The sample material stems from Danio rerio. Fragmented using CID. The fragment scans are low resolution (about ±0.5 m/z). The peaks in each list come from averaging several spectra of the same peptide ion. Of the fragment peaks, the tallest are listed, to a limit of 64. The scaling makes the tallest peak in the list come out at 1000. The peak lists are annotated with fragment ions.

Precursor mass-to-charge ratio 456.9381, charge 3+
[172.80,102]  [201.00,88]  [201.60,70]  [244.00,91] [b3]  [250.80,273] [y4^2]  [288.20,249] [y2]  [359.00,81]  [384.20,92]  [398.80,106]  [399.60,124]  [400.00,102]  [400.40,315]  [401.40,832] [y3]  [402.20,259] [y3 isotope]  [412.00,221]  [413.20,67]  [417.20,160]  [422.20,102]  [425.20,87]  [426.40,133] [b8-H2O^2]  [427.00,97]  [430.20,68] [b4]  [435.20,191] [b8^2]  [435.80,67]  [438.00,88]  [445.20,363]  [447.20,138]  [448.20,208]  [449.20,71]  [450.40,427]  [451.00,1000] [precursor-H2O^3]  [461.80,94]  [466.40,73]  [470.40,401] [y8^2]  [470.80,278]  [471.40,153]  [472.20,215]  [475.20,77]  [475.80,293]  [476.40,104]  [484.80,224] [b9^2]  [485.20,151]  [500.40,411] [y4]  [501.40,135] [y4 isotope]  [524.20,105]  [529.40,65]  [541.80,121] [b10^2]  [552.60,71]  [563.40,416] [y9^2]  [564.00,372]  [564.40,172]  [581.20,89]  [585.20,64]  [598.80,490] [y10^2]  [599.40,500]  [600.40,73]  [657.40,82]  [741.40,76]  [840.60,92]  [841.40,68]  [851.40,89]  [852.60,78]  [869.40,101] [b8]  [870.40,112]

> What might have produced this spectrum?
- GDAWKPTLVILR [0.99]

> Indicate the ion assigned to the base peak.
That's precursor-H2O^3 at m/z 451.00, in other words the whole peptide after loss of water.

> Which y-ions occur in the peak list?
y2, y3, y4, y8, y9 and y10.

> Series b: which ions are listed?
b3, b4, b8, b9 and b10.